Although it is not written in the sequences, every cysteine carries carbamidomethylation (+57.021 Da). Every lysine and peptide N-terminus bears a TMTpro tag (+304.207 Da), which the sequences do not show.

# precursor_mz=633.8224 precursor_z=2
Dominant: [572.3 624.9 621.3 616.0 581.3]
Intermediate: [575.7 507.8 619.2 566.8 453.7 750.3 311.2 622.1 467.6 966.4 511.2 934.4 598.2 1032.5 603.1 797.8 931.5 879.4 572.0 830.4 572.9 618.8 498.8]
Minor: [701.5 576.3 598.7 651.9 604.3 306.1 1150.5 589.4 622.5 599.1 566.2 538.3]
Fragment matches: 566.2 y(5), 624.9 precursor-H2O 2+, 701.5 b(4), 830.4 b(5), 931.5 b(6), 1032.5 b(7)
Rank 1: AEPVETTES
Match confidence: probable, 90%
Calculated monoisotopic mass: 1265.6312 Da | Neutral mass: 1265.630 Da | Order not fixed by the main ion series: A1-V4, E8-S9

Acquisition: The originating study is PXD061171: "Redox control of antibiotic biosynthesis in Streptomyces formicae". Biological source: Streptomyces formicae. Sample conditions: material: whole-cell biomass; medium: SFM agar; time: 5 days growth. Proteolytic enzyme: trypsin. The instrument in this experiment was Orbitrap Eclipse; ions were fragmented by CID. Expect fragment mass errors of up to 0.5 m/z.